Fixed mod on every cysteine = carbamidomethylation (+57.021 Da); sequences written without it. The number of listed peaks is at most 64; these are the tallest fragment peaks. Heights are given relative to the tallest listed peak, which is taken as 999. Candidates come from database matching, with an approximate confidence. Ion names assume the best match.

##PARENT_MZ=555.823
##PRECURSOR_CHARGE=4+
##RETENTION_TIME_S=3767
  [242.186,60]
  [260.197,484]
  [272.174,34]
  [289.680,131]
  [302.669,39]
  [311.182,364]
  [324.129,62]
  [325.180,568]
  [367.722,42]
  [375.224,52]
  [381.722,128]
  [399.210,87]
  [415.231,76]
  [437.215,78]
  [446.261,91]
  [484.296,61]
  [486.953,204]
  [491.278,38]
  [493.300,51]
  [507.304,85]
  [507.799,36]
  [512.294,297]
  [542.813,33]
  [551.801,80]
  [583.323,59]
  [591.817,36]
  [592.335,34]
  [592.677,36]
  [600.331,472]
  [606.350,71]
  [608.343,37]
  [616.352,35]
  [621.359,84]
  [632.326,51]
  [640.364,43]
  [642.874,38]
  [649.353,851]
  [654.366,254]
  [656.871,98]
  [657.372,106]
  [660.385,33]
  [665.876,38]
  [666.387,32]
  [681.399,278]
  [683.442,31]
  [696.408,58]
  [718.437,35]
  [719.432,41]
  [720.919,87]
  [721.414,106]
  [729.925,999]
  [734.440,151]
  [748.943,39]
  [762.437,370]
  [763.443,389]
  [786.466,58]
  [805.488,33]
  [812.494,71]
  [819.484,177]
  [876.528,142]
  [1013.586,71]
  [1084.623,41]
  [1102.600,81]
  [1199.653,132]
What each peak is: y2-H2O at 242.19; y2 at 260.20; internal HAD at 324.13; b5++ at 325.18; y3 at 375.22; b6++ at 381.72; b3 at 399.21; internal LHAD at 437.22; y4 at 446.26; a4 at 484.30; y13+++ at 486.95; b4 at 512.29; y5 at 583.32; a5 at 621.36; b5-NH3 at 632.33; b5 at 649.35; b17+++ at 654.37; y12++ at 681.40; y6 at 696.41; y13-H2O++ at 720.92; y13-NH3++ at 721.41; y13++ at 729.93; a6 at 734.44; b6 at 762.44; y14++ at 786.47; b14++ at 819.48
Sequences that fit:
1. [Carbamyl]-AQRLHLPPVRLAELHADLK: firm, 99%
Modifications: carbamylation on the N-terminus | Elemental formula: C99H166N32O26 | Cleavages seen: 10 of 18 | Protein match: Alpha-2-macroglobulin receptor-associated protein (LRPAP1, P30533) | Location: 66-84 | Protein's organism: Homo sapiens | Precursor neutral mass: 2219.263 Da | Order not fixed by the main ion series: A1-R3, P8-E13, L18-K19

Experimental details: Species: Homo sapiens. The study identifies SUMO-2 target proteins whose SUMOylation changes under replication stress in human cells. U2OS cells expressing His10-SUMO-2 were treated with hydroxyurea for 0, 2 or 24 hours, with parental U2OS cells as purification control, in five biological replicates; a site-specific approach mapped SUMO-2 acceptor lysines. The sample: strain: U2OS; extract: His10-SUMO-2 conjugate purification (denaturing). The protease here was trypsin. Ion dissociation was performed by HCD.